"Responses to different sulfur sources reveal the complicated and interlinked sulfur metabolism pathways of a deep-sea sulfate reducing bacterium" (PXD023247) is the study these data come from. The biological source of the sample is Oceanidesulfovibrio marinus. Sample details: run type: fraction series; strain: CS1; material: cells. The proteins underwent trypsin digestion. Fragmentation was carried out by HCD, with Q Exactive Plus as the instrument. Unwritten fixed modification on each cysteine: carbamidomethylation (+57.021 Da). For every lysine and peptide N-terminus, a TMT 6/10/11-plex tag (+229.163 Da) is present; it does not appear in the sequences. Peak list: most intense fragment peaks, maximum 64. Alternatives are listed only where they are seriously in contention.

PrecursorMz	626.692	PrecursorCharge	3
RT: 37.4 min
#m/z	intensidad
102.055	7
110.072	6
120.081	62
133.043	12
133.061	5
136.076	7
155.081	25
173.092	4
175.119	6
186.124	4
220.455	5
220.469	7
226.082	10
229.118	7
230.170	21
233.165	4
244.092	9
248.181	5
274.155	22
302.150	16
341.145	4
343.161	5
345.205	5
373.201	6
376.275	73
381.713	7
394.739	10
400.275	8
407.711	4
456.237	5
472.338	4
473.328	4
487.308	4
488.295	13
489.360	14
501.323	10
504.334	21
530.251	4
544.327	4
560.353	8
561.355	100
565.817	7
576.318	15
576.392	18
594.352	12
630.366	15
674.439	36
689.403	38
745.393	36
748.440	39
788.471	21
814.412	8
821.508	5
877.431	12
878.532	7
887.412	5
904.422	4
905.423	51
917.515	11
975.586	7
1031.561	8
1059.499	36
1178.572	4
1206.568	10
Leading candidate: TSSALVENVGDSLK
P(correct): 0.99
Matched intensity: 29%
Bonds covered: 9 of 13
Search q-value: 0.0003
Peak identities: 102.055: E immonium; 230.170: cleaved tag; 343.161: internal VEN; 376.275: y1; 472.338: y2-NH3; 489.360: y2; 576.318: b4; 576.392: y3; 689.403: b5; 748.440: y5; 788.471: b6; 917.515: b7; 1031.561: b8